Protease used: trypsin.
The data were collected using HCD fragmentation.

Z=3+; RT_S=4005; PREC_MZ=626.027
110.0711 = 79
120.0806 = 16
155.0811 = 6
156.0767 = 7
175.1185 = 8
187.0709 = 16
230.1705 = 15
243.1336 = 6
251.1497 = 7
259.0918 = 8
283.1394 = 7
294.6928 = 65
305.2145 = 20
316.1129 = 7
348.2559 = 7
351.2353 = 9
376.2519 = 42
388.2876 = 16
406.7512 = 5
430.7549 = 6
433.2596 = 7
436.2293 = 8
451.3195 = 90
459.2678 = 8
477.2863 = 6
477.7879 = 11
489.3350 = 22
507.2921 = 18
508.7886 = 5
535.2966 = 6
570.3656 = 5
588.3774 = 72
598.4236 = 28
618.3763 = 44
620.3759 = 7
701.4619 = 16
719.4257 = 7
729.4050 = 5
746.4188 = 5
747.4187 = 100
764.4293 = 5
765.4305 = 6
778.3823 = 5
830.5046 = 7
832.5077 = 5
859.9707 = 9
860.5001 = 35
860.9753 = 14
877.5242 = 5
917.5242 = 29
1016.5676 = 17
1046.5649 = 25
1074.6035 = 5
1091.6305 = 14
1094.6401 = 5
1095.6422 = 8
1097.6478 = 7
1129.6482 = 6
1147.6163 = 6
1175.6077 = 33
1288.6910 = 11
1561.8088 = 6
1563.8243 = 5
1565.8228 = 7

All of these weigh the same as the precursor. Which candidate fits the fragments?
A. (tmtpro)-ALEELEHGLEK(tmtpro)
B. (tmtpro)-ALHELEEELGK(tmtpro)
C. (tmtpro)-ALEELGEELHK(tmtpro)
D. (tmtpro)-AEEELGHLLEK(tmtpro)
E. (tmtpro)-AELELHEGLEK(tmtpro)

Option C. Ion matches (b and y): 9 for A, 3 for B, 18 for C, 2 for D and 8 for E.

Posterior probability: 0.99
Fragment annotation:
110.0711  immonium H
187.0709  GE internal
243.1336  LE internal
251.1497  LH internal
259.0918  EE internal
294.6928  y2 2+
305.2145  cleaved tag
316.1129  GEE internal
348.2559  a1
351.2353  y3 2+
376.2519  b1
406.7512  y4-H2O 2+
451.3195  y1
489.3350  b2
508.7886  y6 2+
570.3656  y2-H2O
588.3774  y2
618.3763  b3
701.4619  y3
719.4257  a4
729.4050  b4-H2O
747.4187  b4
830.5046  y4
832.5077  a5
860.5001  b5
917.5242  b6
1016.5676  y6
1046.5649  b7
1129.6482  y7
1147.6163  a8
1175.6077  b8
1288.6910  b9